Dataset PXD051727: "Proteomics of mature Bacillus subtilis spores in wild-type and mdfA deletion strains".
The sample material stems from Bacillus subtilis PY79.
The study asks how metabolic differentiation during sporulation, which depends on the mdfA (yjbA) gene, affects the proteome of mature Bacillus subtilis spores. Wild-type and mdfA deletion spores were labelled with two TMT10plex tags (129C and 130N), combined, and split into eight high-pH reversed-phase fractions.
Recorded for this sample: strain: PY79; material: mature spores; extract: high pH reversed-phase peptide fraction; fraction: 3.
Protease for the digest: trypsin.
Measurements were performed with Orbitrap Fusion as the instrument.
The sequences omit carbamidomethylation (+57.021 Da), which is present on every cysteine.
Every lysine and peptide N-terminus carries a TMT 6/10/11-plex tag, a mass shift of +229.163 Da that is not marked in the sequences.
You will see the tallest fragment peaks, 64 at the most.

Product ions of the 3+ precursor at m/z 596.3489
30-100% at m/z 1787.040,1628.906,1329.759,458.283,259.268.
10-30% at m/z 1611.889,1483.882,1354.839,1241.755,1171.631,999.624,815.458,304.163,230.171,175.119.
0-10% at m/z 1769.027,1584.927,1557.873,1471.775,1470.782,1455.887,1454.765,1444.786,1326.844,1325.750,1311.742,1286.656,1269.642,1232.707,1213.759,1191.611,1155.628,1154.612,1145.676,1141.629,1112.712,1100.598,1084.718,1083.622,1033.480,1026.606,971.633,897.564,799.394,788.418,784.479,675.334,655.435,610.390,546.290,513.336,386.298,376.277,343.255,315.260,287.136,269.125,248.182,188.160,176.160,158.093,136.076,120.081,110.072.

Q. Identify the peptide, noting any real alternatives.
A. IDPSKLELEER
Certainty: very strong

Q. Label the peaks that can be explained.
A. 158.093 y1-NH3, 175.119 y1, 230.171 tag ion, 287.136 y2-NH3, 304.163 y2, 315.260 a1, 343.255 b1, 458.283 b2, 546.290 y4, 655.435 int PSKL, 675.334 y5, 784.479 int PSKLE, 788.418 y6, 897.564 int PSKLEL, 971.633 a5, 999.624 b5, 1084.718 a6, 1112.712 b6, 1145.676 y7, 1213.759 a7, 1232.707 y8, 1241.755 b7, 1311.742 y9-H2O, 1326.844 a8, 1329.759 y9, 1354.839 b8, 1444.786 y10, 1455.887 a9, 1483.882 b9, 1787.040 prec